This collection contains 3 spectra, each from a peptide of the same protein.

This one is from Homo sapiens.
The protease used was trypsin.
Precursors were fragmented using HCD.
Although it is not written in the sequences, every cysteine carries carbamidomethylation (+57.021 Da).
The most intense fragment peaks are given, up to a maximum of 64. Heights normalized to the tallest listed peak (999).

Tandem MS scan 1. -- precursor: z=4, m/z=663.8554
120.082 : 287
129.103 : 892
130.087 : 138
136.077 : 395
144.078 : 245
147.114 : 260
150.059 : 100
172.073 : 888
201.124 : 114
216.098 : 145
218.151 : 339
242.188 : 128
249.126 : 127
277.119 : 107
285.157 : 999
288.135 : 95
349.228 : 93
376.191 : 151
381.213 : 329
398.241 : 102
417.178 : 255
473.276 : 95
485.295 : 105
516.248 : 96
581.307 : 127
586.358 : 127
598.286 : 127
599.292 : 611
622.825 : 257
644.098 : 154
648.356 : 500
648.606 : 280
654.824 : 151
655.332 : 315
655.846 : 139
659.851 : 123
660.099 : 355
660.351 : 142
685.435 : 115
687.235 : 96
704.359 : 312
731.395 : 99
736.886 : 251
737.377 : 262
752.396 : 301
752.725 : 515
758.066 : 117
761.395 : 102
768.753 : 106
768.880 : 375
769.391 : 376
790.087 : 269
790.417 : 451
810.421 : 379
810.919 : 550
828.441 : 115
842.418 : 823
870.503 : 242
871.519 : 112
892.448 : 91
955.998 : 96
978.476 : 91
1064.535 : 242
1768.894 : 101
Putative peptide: NGIIKTDKVFEVM(+15.99)LATDRSHYAK, 99%
Matched peaks: 285.157 b3; 129.103 y1-H2O; 172.073 b2; 842.418 y14^2+; 810.919 y14-CH4SO^2+ 13C; 752.725 y19^3+ 13C; 790.417 y20^3+ 13C; 136.077 imm Y; 810.421 y14-CH4SO^2+; 768.880 y13^2+; 218.151 y2; 381.213 y3; 704.359 y12^2+; 752.396 y19^3+; 120.082 imm F; 790.087 y20^3+; 147.114 y1; 622.825 y11-CH4SO^2+; 736.886 y13-CH4SO^2+; 144.078 a2; 870.503 b8; 376.191 VFE internal; 654.824 y11^2+; 130.087 y1-NH3; 242.188 IK internal; 581.307 y10^2+; 249.126 FE-CO internal; 758.066 b20^3+; 201.124 y2-NH3; 277.119 FE internal; 485.295 b9^2+; 398.241 b4; 516.248 y9-NH3^2+; 955.998 y16^2+; 473.276 KTDK internal

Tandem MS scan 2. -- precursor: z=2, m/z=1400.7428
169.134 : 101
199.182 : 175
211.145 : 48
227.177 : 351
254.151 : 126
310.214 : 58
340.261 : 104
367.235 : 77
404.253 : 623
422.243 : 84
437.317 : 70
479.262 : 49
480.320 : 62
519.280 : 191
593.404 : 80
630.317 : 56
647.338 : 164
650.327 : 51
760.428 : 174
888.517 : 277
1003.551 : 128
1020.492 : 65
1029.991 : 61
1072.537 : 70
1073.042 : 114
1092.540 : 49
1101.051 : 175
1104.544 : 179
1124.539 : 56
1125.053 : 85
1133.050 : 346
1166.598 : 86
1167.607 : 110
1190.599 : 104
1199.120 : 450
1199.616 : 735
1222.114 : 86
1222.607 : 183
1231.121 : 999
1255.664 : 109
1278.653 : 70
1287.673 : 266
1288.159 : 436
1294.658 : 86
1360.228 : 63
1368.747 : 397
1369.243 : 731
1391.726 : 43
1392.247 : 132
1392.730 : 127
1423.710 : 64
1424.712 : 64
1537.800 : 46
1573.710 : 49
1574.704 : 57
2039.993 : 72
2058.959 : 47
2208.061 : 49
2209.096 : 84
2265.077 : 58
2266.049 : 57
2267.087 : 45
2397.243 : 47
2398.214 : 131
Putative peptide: LILPVGPAGGNQM(+15.99)LEQYDKLQDGSIK, 99%
Matched peaks: 1231.121 y23^2+; 1199.616 b22^2+ 13C; 1369.243 precursor-CH4SO^2+ 13C; 404.253 y4; 1199.120 b22^2+; 1368.747 precursor-CH4SO^2+; 227.177 b2; 1133.050 y21^2+; 888.517 y8; 519.280 y5; 1222.607 y23-NH3^2+; 1104.544 y20^2+; 199.182 a2; 1101.051 y21-CH4SO^2+; 760.428 y7; 647.338 y6; 1003.551 y9; 254.151 PVG internal; 1073.042 y20-CH4SO^2+ 13C; 1167.607 y10 13C; 340.261 b3; 1190.599 b22-NH3^2+; 1222.114 y23-H2O^2+; 1166.598 y10; 1294.658 y11; 422.243 PVGPA internal; 593.404 b6; 367.235 LPVG internal; 2039.993 y18; 1072.537 y20-CH4SO^2+; 437.317 b4; 1278.653 y24-H2O^2+; 1020.492 y18^2+; 1424.712 y12 13C; 1423.710 y12; 310.214 LPV internal; 2265.077 y21; 630.317 y6-NH3; 1124.539 y21-NH3^2+; 2208.061 y20; 479.262 PVGPAG internal; 211.145 LP internal; 2397.243 b22; 1391.726 precursor-H2O^2+

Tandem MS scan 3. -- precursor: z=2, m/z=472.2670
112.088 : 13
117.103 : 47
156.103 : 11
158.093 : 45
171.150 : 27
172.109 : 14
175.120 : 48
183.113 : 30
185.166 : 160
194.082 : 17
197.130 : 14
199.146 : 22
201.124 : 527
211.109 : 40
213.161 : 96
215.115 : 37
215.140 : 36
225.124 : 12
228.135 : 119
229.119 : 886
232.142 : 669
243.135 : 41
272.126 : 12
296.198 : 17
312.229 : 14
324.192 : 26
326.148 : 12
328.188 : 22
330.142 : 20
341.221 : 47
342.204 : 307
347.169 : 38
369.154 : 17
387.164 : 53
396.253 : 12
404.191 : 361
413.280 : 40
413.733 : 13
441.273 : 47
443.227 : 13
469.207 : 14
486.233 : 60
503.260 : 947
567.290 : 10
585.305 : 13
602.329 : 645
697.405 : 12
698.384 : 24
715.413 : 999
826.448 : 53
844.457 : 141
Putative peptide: VQ(+0.98)LVVGDGR, 99%
Matched peaks: 715.413 y7; 503.260 y5; 229.119 b2; 232.142 y2; 602.329 y6; 201.124 a2; 404.191 y4; 342.204 b3; 185.166 LV-CO internal; 844.457 y8; 213.161 LV internal; 486.233 y5-NH3; 826.448 y8-H2O; 387.164 y4-NH3; 175.120 y1; 441.273 b4; 158.093 y1-NH3; 243.135 Q(+0.98)L internal; 211.109 b2-H2O; 413.280 a4; 347.169 y3; 215.115 y2-NH3; 215.140 Q(+0.98)L-CO internal; 171.150 VV-CO internal; 324.192 b3-H2O; 698.384 y7-NH3; 199.146 VV internal; 330.142 y3-NH3; 312.229 LVV internal; 112.088 imm R-NH3; 585.305 y6-NH3; 697.405 y7-H2O; 272.126 VGD internal

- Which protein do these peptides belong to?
  Protein-L-isoaspartate(D-aspartate) O-methyltransferase (PCMT1, P22061).

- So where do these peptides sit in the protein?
  NGIIKTDKVFEVMLATDRSHYAK (20-42), VQLVVGDGR (136-144), LILPVGPAGGNQMLEQYDKLQDGSIK (179-204).

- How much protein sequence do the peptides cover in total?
  58 of 227 residues; coverage 26%.